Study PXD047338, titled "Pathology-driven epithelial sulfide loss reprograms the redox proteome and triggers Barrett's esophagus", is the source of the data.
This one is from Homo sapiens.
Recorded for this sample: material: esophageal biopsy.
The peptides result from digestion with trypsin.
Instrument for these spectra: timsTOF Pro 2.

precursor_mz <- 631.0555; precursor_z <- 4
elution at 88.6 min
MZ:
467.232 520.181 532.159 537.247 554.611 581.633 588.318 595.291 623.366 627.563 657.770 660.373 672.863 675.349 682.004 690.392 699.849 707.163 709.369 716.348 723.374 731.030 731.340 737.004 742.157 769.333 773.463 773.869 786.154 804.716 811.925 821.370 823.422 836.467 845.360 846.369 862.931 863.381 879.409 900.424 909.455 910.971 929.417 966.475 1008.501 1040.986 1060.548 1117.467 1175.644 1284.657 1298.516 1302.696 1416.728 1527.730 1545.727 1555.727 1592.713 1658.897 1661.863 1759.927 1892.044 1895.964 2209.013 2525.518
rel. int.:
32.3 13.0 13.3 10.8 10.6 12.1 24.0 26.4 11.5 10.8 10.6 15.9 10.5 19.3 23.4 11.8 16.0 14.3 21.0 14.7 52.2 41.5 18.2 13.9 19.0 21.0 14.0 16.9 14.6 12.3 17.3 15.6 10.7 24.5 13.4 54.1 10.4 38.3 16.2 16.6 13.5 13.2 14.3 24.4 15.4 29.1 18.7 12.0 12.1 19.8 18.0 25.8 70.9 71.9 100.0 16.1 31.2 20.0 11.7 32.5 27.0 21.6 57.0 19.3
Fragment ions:
- 1527.730: y12-H2O
- 1416.728: y11
- 846.369: b8-NH3
- 723.374: y5
- 863.381: b8
- 1759.927: y14
- 467.232: y3
- 595.291: y4
- 836.467: y6
- 966.475: y16^2
- 1284.657: y10-NH3
- 1060.548: y8
- 699.849: y11-H2O^2
- 845.360: b8-H2O
Interpretation: ISIEM(ox)N(deam)GTLEDQLSHLKQYER
Certainty: tentative, 50%
Competing matches: ISIEM(ox)NGTLEDQ(deam)LSHLKQYER (speculative, 35%); another sequence or form (speculative, 15%)
Localization is not certain.
Protein: Alpha-actinin-4 (ACTN4, O43707); Position in protein: 675-695; Taxon: Homo sapiens